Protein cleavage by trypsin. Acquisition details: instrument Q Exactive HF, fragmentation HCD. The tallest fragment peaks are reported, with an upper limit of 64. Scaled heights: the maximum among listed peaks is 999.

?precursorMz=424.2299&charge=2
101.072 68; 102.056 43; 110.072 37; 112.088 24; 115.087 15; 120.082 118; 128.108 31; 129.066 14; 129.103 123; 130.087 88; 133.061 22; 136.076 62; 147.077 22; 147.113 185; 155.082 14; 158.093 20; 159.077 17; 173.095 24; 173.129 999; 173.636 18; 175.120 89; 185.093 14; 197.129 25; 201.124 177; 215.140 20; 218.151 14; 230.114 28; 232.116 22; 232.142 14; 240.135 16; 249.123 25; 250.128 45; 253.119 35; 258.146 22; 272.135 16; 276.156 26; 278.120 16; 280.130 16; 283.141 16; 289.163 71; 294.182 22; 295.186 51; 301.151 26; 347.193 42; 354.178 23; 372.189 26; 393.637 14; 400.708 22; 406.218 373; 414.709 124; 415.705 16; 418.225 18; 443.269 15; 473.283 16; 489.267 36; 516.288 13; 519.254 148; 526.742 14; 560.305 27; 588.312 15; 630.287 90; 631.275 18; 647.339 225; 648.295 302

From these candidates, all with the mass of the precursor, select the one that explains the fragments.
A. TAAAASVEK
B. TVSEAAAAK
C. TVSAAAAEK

Option: C; peptide: TVSAAAAEK. Number of matched b and y ions: 3 for A, 5 for B and 8 for C.

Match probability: 99%
Interpreted peaks:
102.056 → imm(E)
129.103 → y1-H2O
130.087 → y1-NH3
147.113 → y1
159.077 → internal-SA
173.129 → a2
201.124 → b2
230.114 → internal-SAA
258.146 → y2-H2O
276.156 → y2
301.151 → internal-SAAA
347.193 → y3
418.225 → y4
489.267 → y5
560.305 → y6
647.339 → y7